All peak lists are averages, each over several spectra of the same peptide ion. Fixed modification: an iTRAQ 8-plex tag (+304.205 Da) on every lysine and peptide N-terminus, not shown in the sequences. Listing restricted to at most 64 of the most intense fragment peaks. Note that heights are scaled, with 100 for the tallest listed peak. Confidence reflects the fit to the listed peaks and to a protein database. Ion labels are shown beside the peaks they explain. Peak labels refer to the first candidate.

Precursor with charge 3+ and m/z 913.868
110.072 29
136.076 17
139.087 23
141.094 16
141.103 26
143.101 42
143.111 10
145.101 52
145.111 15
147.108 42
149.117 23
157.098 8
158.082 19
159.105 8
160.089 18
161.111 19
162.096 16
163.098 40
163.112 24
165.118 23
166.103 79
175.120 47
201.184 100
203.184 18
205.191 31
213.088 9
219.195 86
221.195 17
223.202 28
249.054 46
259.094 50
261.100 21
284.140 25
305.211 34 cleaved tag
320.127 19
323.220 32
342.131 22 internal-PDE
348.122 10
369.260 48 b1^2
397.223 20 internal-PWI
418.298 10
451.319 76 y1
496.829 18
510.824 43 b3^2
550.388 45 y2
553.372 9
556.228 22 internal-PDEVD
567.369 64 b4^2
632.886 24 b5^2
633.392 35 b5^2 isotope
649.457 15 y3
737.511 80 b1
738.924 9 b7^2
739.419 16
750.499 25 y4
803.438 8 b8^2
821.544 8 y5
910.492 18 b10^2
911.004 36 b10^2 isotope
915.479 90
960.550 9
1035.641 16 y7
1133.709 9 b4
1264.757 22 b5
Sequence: KPWIMPDEVDVATVVK, 0.99
Monoisotopic mass: 2738.5809 Da
Cleavages seen: 13 of 15

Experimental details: Taxonomy: Escherichia coli. The fragmentation method was HCD.